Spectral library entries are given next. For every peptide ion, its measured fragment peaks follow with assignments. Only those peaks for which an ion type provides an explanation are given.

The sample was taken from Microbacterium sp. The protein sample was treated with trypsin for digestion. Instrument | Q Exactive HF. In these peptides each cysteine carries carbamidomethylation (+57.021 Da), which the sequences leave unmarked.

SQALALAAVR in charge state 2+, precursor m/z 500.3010
mz[72.0814] = 370 immonium V
mz[84.0447] = 66 immonium Q-NH3
mz[86.0969] = 832 immonium L/I
mz[101.0719] = 50 immonium Q
mz[112.0871] = 64 immonium R-NH3
mz[157.1087] = 52 y1-H2O
mz[158.0922] = 122 y1-NH3
mz[175.1191] = 999 y1
mz[199.0708] = 121 b2-NH3
mz[216.0979] = 694 b2
mz[256.1651] = 107 internal-ALA
mz[270.1078] = 55 b3-NH3
mz[287.1342] = 426 b3
mz[345.2259] = 43 y3
mz[416.2613] = 68 y4
mz[529.3474] = 229 y5
mz[600.3817] = 416 y6
mz[713.4671] = 291 y7
mz[784.5018] = 638 y8
Match probability: 0.99

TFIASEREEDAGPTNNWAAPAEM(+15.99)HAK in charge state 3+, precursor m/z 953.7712
mz[218.1515] = 73 y2
mz[221.1282] = 732 a2
mz[229.0922] = 53 internal-NN
mz[249.1228] = 732 b2
mz[258.1243] = 104 internal-WA
mz[273.1346] = 47 internal-NW-CO
mz[301.1305] = 46 internal-NW
mz[355.2094] = 163 y3
mz[362.2074] = 192 b3
mz[372.1671] = 33 internal-NWA
mz[415.1747] = 35 internal-NNW
mz[438.2466] = 46 y4-CH4SO
mz[502.2463] = 108 y4
mz[582.2350] = 39 internal-PAEM(+15.99)H
mz[631.2891] = 47 y5
mz[653.2709] = 151 internal-PAEM(+15.99)HA
mz[735.3773] = 494 y7-CH4SO
mz[799.3759] = 999 y7
mz[806.4151] = 238 y8-CH4SO
mz[870.4116] = 498 y8
mz[877.4524] = 385 y9-CH4SO
mz[941.4528] = 621 y9
mz[1063.5084] = 215 b9
mz[1127.5321] = 131 y10
mz[1177.5743] = 36 y11-CH4SO
mz[1178.5316] = 479 b10
mz[1241.5701] = 60 y11
mz[1249.5754] = 370 b11
mz[1306.5944] = 466 b12
mz[1504.6827] = 108 b14
mz[1618.7323] = 108 b15
mz[1619.7360] = 120 b15+i
mz[1732.7869] = 140 b16
Match probability: 0.99